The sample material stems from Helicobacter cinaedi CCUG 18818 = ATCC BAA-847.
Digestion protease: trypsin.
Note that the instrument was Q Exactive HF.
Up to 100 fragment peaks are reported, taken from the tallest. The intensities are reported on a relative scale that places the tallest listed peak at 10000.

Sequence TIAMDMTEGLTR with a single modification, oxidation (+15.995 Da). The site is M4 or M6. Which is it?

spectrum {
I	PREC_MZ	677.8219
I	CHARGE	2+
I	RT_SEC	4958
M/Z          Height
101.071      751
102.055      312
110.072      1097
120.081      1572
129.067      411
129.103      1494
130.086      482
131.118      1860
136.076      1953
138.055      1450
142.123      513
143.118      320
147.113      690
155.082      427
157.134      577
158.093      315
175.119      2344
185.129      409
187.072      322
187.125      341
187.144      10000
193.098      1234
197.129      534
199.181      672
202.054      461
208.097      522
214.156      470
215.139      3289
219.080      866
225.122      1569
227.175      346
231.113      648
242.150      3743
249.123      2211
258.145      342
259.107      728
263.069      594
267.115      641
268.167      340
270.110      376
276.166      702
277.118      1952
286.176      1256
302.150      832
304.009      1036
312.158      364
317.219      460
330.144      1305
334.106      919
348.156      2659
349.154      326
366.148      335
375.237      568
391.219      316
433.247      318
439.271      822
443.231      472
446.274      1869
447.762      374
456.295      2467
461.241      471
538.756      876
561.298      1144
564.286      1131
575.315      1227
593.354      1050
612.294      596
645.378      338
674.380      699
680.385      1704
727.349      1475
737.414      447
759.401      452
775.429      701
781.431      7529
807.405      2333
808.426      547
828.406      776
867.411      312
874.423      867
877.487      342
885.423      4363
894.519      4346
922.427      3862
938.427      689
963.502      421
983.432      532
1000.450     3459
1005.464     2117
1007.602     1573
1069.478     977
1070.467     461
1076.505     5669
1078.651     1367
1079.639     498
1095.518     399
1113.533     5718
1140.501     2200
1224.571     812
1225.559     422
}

ion(s): y7 at 807.405 and y8 at 922.427 | fits: M4 | does not fit: M6. It is on M4, making the peptide TIAM[Oxidation]DMTEGLTR.

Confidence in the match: secure
Peak identities: 175.119: y1 +R; 276.166: y2 +T; 446.274: y4 +GL; 575.315: y5 +E; 807.405: y7 +MT; 922.427: y8 +D; 1140.501: y10 +AM[Oxidation]; 215.139: b2 +TI; 286.176: b3 +A; 158.093: y1-NH3; 1005.464: y9-CH4SO; 1076.505: y10-CH4SO; 197.129: b2-H2O; 268.167: b3-H2O; 187.144: a2; 334.106: internal AM[Oxidation]D; 102.055: imm E
Further peaks fit a co-eluting peptide: IQLDGTYGNAFR (2+), giving 242.150: b2; 564.286: y5; 727.349: y6; 885.423: y8; 1000.450: y9; 1113.533: y10